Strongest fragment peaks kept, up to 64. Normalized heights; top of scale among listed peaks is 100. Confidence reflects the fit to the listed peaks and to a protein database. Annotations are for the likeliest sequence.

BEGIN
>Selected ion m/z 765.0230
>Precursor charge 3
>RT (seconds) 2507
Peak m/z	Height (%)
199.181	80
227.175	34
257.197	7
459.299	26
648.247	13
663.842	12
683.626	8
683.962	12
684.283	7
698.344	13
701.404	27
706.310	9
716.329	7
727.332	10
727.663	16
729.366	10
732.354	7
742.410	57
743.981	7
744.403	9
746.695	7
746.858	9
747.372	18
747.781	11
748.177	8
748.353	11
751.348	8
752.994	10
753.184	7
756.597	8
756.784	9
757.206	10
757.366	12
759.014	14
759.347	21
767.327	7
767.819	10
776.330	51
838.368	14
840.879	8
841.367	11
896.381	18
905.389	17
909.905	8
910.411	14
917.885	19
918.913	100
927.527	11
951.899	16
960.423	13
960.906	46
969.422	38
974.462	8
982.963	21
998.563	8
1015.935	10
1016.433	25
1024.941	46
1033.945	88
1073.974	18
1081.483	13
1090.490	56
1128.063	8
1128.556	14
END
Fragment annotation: 459.299: y4 | 742.410: y7 | 927.527: y9 | 998.563: y10 | 757.366: y14(2+) | 840.879: y15(2+) | 905.389: y16(2+) | 969.422: y17(2+) | 1033.945: y18(2+) | 1090.490: y19(2+) | 727.332: y19(3+) | 227.175: b2 | 776.330: b13(2+) | 917.885: b16(2+) | 1073.974: b19(2+) | 257.197: y2-H2O | 896.381: y16-H2O(2+) | 960.423: y17-H2O(2+) | 960.906: y17-NH3(2+) | 1024.941: y18-H2O(2+) | 1081.483: y19-H2O(2+) | 767.327: b13-H2O(2+) | 767.819: b13-NH3(2+) | 199.181: a2 | 759.014: parent-H2O(3+) | 759.347: parent-NH3(3+) | 727.663: y19(3+) isotope
Top candidate: ILEQEEEEEQAGKPGEPSKK with a potassium ion in place of a proton (+37.956 Da); the site is not settled
Confidence: strong
Protein match: Serrate RNA effector molecule homolog (SRRT, Q9BXP5) | Location: 267-286 | Organism: Homo sapiens

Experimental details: In terms of species, the sample is from Homo sapiens. The protein sample was treated with trypsin for digestion. Tandem mass spectra were obtained on Q Exactive HF by means of HCD fragmentation.